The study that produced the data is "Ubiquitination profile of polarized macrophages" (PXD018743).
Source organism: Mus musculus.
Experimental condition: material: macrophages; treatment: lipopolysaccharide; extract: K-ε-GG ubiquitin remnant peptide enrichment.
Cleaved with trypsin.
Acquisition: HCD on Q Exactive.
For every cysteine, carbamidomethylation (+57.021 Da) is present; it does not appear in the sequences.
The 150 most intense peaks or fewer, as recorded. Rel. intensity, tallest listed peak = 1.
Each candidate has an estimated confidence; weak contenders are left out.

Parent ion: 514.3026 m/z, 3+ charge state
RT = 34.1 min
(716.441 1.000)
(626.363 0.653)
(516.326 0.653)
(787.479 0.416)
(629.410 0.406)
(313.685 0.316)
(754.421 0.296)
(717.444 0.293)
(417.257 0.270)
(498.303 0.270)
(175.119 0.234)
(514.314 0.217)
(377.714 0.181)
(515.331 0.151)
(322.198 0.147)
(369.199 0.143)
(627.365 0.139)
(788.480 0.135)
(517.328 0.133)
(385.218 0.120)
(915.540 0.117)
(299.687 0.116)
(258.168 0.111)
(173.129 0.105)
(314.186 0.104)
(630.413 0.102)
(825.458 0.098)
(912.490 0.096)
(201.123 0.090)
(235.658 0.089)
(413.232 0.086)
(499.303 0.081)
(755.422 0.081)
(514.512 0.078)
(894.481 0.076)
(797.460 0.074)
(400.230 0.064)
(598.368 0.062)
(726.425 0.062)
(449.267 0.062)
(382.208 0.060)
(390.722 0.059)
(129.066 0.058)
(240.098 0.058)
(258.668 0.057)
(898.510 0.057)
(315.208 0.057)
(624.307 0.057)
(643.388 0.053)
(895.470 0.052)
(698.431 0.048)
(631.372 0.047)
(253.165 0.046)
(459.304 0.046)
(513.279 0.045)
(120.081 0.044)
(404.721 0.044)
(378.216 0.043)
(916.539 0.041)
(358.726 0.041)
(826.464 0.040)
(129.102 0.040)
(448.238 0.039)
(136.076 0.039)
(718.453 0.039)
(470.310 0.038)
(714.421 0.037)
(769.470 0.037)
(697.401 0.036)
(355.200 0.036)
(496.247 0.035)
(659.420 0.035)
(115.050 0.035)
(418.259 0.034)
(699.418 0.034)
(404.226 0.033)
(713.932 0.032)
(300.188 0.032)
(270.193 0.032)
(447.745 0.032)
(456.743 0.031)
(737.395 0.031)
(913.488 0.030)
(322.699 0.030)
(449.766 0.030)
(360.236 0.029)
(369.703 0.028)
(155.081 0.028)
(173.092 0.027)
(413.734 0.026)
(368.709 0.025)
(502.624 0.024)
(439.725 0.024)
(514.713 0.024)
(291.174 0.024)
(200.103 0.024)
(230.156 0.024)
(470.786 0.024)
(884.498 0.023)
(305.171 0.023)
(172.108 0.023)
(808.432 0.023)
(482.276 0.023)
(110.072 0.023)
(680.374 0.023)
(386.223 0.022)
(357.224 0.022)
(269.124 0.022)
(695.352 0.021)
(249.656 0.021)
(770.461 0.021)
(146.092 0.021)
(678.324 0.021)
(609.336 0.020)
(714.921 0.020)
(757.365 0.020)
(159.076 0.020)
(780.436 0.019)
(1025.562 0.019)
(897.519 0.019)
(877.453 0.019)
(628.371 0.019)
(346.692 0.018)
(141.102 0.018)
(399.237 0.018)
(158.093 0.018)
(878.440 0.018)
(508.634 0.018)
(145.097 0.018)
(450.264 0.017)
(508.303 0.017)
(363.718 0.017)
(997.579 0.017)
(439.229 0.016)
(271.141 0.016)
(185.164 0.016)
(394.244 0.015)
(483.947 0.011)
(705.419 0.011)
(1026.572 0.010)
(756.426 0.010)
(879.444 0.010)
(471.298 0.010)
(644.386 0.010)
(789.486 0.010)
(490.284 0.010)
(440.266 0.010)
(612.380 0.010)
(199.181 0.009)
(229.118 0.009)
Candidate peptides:
1) IRDLQQASLVK(+114.04)R 99%
PTMs: a diglycine remnant of ubiquitin on K11 | Molecular formula: C65H117N23O20 | Precursor error: +0.9 ppm | Share of listed intensity explained: 76% | Bonds covered: 10 of 11 | Neutral mass: 1539.886 Da
Peak annotations:
m/z 158.093: y1-NH3
m/z 159.076: int(AS)
m/z 172.108: int(QA-CO)
m/z 173.129: int(SL-CO)
m/z 175.119: y1
m/z 200.103: int(QA)
m/z 201.123: int(SL)
m/z 229.118: int(DL)
m/z 249.656: b4 2+
m/z 253.165: b2-NH3
m/z 270.193: b2
m/z 305.171: b5-NH3 2+
m/z 313.685: b5 2+
m/z 314.186: b5 2+ isotope
m/z 315.208: y4 2+
m/z 357.224: a3
m/z 358.726: y5 2+
m/z 368.709: b6-H2O 2+
m/z 369.199: b6-NH3 2+
m/z 369.703: b6-NH3 2+ isotope
m/z 377.714: b6 2+
m/z 378.216: b6 2+ isotope
m/z 385.218: b3
m/z 386.223: b3 isotope
m/z 394.244: y6 2+
m/z 400.230: y2-NH3
m/z 404.226: b7-H2O 2+
m/z 404.721: b7-NH3 2+
m/z 413.232: b7 2+
m/z 413.734: b7 2+ isotope
m/z 417.257: y2
m/z 418.259: y2 isotope
m/z 447.745: b8-H2O 2+
m/z 448.238: b8-NH3 2+
m/z 449.267: y7-H2O 2+
m/z 449.766: y7-H2O 2+ isotope
m/z 450.264: y7-H2O 2+ 2nd isotope
m/z 470.310: a4
m/z 498.303: b4
m/z 499.303: b4 isotope
m/z 508.303: p-H2O 3+
m/z 508.634: p-H2O 3+ isotope
m/z 513.279: int(RDLQ)
m/z 516.326: y3
m/z 517.328: y3 isotope
m/z 598.368: a5
m/z 609.336: b5-NH3
m/z 612.380: y4-NH3
m/z 626.363: b5
m/z 627.365: b5 isotope
m/z 628.371: b5 2nd isotope
m/z 629.410: y4
m/z 630.413: y4 isotope
m/z 698.431: y5-H2O
m/z 699.418: y5-NH3
m/z 716.441: y5
m/z 717.444: y5 isotope
m/z 718.453: y5 2nd isotope
m/z 726.425: a6
m/z 737.395: b6-NH3
m/z 754.421: b6
m/z 755.422: b6 isotope
m/z 756.426: b6 2nd isotope
m/z 769.470: y6-H2O
m/z 787.479: y6
m/z 788.480: y6 isotope
m/z 789.486: y6 2nd isotope
m/z 797.460: a7
m/z 808.432: b7-NH3
m/z 825.458: b7
m/z 826.464: b7 isotope
m/z 884.498: a8
m/z 894.481: b8-H2O
m/z 895.470: b8-NH3
m/z 897.519: y7-H2O
m/z 898.510: y7-NH3
m/z 912.490: b8
m/z 913.488: b8 isotope
m/z 915.540: y7
m/z 916.539: y7 isotope